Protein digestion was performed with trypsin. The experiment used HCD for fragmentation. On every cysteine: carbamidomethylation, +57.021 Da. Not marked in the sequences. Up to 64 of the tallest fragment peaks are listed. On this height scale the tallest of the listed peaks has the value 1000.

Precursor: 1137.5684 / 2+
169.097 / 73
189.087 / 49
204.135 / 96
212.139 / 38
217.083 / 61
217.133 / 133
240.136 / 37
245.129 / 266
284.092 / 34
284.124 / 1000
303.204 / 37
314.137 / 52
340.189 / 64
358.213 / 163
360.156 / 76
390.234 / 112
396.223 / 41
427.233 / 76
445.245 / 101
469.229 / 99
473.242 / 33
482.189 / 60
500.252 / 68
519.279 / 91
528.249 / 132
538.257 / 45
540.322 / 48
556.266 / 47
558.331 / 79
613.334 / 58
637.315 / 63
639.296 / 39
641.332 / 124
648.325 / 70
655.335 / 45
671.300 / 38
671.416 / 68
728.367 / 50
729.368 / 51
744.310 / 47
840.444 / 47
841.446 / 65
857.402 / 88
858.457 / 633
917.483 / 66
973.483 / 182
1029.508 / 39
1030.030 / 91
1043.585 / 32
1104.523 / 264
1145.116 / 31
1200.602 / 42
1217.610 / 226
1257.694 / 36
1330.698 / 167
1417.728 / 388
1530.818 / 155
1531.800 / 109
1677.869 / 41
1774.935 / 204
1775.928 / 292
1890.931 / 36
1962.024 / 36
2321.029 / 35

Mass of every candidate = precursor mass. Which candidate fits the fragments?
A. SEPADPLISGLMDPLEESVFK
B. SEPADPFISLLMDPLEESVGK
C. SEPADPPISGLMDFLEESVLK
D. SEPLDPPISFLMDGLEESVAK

Pick B, SEPADPFISLLMDPLEESVGK. The number of matched b and y ions is 5 for A, 18 for B, 5 for C and 4 for D.

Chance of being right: 0.99
Identified fragments:
204.135 y2
303.204 y3
390.234 y4
519.279 y5
648.325 y6
858.457 y8
973.483 y9
1104.523 y10
1217.610 y11
1330.698 y12
1417.728 y13
1530.818 y14
1677.869 y15
1774.935 y16
217.083 b2
314.137 b3
744.310 b7
857.402 b8
840.444 y8-H2O
841.446 y8-NH3
1200.602 y11-NH3
482.189 b5-H2O
189.087 a2
169.097 internal-PA
217.133 internal-PF-CO
245.129 internal-PF
284.124 internal-PAD
340.189 internal-PLE
358.213 internal-PFI
360.156 internal-DPF
445.245 internal-PFIS
469.229 internal-PLEE
473.242 internal-DPFI
528.249 internal-PADPF
556.266 internal-PLEES
558.331 internal-PFISL
641.332 internal-PADPFI
655.335 internal-PLEESV
671.416 internal-PFISLL
1775.928 y16 13C